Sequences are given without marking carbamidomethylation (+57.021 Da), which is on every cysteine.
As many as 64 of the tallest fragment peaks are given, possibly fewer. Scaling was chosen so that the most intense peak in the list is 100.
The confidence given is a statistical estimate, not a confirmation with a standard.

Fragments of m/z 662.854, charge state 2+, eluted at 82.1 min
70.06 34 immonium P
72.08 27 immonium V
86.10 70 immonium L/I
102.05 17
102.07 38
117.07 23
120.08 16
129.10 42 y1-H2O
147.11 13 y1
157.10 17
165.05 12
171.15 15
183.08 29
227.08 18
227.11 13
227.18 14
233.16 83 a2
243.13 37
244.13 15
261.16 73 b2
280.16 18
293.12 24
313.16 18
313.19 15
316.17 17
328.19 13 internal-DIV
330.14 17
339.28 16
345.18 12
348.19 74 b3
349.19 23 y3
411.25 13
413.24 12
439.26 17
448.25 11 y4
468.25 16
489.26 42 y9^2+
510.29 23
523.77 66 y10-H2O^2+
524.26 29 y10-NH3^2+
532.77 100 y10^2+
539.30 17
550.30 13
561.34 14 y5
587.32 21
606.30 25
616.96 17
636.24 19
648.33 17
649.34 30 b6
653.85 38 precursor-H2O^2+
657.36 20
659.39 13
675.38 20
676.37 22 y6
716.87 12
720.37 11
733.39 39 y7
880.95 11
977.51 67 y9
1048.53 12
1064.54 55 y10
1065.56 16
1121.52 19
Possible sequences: {"LFSPFGDIVMAK": "99%"}
PTMs: none | Elemental formula: C63H97N13O16S | Calculated mass: 1323.6897 Da | Cleavages seen: 8 of 11 | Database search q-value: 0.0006 | Source protein: Branchpoint-bridging protein (L484_015498, W9RS15) | Measured neutral mass: 1323.693 Da

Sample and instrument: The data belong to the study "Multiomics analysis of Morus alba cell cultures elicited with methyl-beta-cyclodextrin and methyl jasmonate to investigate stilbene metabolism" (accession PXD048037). The sample was taken from Morus alba. Sample conditions: material: suspension culture cells; extract: total protein, phenol extraction, tryptic digest. Digestion: trypsin. Precursors were fragmented using CID; instrument: 6550 iFunnel Q-TOF LC/MS.